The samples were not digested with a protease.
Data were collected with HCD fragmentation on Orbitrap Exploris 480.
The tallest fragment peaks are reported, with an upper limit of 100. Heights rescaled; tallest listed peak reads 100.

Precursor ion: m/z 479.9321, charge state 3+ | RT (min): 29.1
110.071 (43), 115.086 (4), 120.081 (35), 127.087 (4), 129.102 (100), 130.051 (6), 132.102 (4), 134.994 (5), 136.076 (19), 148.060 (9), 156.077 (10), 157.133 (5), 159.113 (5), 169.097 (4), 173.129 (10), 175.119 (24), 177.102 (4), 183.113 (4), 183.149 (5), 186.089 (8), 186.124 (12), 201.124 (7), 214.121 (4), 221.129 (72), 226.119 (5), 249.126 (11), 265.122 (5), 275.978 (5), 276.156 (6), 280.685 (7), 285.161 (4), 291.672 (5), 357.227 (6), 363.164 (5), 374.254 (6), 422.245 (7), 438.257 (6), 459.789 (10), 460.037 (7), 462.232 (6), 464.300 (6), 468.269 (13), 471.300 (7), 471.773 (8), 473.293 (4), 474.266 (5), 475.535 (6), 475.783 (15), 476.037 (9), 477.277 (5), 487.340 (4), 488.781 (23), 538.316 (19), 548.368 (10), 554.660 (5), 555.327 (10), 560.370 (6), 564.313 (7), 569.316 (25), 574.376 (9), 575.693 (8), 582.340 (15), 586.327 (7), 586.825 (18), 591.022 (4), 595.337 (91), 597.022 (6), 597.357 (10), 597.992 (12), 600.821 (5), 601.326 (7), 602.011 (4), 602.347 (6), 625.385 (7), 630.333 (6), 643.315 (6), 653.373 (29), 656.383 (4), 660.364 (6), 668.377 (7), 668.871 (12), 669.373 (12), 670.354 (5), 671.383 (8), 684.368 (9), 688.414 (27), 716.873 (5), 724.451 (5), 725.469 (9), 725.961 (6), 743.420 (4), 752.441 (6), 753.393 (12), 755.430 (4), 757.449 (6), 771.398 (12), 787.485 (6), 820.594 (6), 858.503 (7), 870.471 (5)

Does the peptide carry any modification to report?
None.

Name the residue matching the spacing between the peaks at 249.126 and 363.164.
The step is 114.038; asparagine (N) has residue mass 114.043 and matches it.

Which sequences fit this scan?
TFNVTTVDTKRR
Estimated probability: 99%

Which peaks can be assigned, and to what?
* 120.081 = immonium F
* 175.119 = y1
* 221.129 = a2
* 249.126 = b2
* 280.685 = y4 2+
* 363.164 = b3
* 438.257 = y7 2+
* 462.232 = b4
* 488.781 = y8 2+
* 538.316 = y9 2+
* 586.327 = y10-H2O 2+
* 586.825 = y10-NH3 2+
* 595.337 = y10 2+
* 660.364 = y11-NH3 2+
* 668.871 = y11 2+
* 669.373 = y11 2+ isotope
Probably mixed in: RLSPQAVNSIAKR (3+), giving b3 357.227, y3 374.254, b5 582.340, b6 653.373, y6 688.414, b7 752.441, y7 787.485